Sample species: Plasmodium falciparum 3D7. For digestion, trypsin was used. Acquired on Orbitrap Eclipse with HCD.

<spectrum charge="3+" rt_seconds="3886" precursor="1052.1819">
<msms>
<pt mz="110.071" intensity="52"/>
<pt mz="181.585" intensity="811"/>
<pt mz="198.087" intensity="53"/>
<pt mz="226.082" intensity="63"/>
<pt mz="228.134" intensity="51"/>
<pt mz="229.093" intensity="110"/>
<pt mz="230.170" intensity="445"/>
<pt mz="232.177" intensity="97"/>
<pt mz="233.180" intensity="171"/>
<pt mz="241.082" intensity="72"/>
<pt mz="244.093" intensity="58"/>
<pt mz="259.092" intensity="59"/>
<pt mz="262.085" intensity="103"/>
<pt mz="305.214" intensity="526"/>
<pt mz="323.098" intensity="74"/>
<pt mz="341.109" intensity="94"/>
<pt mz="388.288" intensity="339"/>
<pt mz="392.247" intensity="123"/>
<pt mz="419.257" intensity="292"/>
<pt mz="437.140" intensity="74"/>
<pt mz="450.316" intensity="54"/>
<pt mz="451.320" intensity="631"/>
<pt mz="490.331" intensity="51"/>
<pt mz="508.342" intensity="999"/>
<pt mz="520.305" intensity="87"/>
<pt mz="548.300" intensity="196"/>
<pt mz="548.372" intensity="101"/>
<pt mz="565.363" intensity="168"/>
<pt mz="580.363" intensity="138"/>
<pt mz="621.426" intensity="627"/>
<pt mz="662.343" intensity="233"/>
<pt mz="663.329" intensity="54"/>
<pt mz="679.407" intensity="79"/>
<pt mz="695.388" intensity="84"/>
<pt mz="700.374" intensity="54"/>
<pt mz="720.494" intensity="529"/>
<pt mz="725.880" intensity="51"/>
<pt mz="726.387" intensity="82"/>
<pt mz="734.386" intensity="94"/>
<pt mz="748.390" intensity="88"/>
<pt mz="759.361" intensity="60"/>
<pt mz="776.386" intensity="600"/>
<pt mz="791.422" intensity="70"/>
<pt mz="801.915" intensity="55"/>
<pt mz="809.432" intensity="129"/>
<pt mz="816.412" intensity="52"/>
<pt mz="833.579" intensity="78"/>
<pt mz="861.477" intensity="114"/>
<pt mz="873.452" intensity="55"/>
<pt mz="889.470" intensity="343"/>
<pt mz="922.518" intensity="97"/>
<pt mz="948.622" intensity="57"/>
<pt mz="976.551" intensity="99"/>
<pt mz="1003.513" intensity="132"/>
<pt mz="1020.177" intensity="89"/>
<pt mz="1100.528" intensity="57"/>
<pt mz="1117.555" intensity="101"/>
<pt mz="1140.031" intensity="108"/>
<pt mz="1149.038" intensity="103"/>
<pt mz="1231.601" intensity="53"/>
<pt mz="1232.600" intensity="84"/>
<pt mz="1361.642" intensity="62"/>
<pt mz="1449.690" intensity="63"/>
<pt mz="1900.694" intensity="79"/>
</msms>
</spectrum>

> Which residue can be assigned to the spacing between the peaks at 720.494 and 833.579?
Gap of 113.085 observed, consistent with residue mass 113.084 for leucine or isoleucine (L/I).

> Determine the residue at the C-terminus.
Lysine (K)

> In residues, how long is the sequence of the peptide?
Residues: 22.

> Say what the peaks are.
int EN-H2O 226.082 | int NI 228.134 | int NN 229.093 | int EN 244.093 | int NM(+15.99) 262.085 | tag ion 305.214 | b(1) 419.257 | y(1) 451.320 | y(2)-H2O 490.331 | y(2) 508.342 | a(2) 520.305 | b(2) 548.300 | y(3) 621.426 | b(3) 662.343 | y(4) 720.494 | a(4) 748.390 | b(4)-NH3 759.361 | b(4) 776.386 | y(5) 833.579 | a(5) 861.477 | b(5) 889.470 | b(6) 1003.513 | b(7)-NH3 1100.528 | b(7) 1117.555 | b(8) 1231.601

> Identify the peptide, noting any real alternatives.
(+304.21)-NENNINNNEDNQNDNM(+15.99)NIVLGK(+304.21)
Assignment confidence: secure

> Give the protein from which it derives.
Merozoite surface protein MSA180 (PF3D7_1014100, Q8IJQ4), residues 390 to 411.

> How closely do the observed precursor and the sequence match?
m/z (calc) = 1052.1820; error = -0.1 ppm.